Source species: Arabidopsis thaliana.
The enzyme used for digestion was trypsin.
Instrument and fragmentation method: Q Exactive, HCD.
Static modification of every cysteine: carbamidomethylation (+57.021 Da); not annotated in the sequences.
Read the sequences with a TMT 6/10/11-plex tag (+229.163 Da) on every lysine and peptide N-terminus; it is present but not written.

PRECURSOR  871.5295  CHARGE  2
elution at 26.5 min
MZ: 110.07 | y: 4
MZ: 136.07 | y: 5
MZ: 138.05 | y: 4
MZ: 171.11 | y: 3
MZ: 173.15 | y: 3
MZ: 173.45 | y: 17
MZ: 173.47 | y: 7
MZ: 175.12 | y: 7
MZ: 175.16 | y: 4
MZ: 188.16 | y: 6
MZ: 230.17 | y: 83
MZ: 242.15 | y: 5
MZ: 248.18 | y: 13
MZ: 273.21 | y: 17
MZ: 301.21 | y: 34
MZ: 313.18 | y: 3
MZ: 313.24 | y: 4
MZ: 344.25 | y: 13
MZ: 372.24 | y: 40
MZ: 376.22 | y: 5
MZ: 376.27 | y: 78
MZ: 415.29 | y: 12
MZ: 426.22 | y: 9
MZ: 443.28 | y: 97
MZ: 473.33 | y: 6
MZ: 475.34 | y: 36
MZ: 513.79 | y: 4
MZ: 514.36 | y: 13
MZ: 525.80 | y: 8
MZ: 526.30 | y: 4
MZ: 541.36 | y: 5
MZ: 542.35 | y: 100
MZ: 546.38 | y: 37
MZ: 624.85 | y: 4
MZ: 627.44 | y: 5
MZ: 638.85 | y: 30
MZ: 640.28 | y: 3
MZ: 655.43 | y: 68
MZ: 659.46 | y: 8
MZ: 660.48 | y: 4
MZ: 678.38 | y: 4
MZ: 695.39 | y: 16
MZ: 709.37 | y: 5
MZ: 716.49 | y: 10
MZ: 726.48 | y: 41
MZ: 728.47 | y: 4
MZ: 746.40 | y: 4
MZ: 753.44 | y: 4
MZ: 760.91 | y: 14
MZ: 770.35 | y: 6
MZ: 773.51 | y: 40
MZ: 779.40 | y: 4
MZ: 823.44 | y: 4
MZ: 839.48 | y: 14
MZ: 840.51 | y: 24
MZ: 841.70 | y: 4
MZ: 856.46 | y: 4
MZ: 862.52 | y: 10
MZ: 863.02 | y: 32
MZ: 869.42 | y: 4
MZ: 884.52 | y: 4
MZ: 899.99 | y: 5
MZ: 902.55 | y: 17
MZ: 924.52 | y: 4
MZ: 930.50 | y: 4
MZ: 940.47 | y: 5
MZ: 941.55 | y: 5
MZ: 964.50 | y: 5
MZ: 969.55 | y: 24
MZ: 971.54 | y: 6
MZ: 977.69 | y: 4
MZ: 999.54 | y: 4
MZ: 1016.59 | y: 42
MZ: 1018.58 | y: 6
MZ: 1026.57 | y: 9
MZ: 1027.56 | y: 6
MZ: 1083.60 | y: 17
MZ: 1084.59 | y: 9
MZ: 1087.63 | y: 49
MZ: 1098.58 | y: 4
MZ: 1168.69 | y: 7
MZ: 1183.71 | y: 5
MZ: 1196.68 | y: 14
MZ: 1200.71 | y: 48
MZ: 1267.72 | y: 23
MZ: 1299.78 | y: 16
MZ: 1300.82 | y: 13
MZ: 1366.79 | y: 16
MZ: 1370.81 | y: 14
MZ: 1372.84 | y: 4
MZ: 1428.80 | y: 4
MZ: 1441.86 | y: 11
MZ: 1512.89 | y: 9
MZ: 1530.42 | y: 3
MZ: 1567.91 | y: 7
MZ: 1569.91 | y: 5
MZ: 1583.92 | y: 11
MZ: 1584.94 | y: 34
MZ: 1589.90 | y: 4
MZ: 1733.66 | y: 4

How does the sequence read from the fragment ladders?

The precursor's neutral mass is 1741.044 Da, given m/z 871.5295 and charge 2+.

Here is the y series, read from the C-terminus and starting from water plus a proton (19.018):
y1 376.27: +357.25 = K(+229.16)
y2 475.34: +99.07 = V
y3 546.38: +71.04 = A
y4 659.46: +113.08 = L/I
y5 716.49: +57.03 = G
y6 773.51: +57.02 = G
y7 902.55: +129.04 = E
y8 1016.59: +114.04 = N
y9 1087.63: +71.04 = A
y10 1200.71: +113.08 = L/I
y11 1299.78: +99.07 = V
y12 1370.81: +71.03 = A
y13 1441.86: +71.05 = A
End of the y ladder to MH+: 300.19 = A with the terminal +229.16

Beginning at a proton (1.007), read the b ions from the N-terminus:
b1 301.21: +300.20 = A with the terminal +229.16
b2 372.24: +71.03 = A
b3 443.28: +71.04 = A
b4 542.35: +99.07 = V
b5 655.43: +113.08 = L/I
b6 726.48: +71.05 = A
b7 840.51: +114.03 = N
b8 969.55: +129.04 = E
b9 1026.57: +57.02 = G
b10 1083.60: +57.03 = G
b11 1196.68: +113.08 = L/I
b12 1267.72: +71.04 = A
b13 1366.79: +99.07 = V
(MH+ - H2O) less the final b ion: 357.25 = K(+229.16)

Result: AAAVLANEGGLAVK, 1741.050 Da (calculated). The mass differences alone cannot distinguish L from I.

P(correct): 99%
Fragment assignments: 171.11 internal AV | 230.17 whole tag | 242.15 internal AAV | 273.21 a(1) | 301.21 b(1) | 344.25 a(2) | 372.24 b(2) | 376.27 y(1) | 415.29 a(3) | 443.28 b(3) | 475.34 y(2) | 514.36 a(4) | 542.35 b(4) | 546.38 y(3) | 627.44 a(5) | 655.43 b(5) | 659.46 y(4) | 716.49 y(5) | 726.48 b(6) | 773.51 y(6) | 840.51 b(7) | 862.52 p-H2O^2 | 863.02 p-NH3^2 | 902.55 y(7) | 969.55 b(8) | 1016.59 y(8) | 1026.57 b(9) | 1083.60 b(10) | 1087.63 y(9) | 1168.69 a(11) | 1196.68 b(11) | 1200.71 y(10) | 1267.72 b(12) | 1299.78 y(11) | 1366.79 b(13) | 1370.81 y(12) | 1441.86 y(13)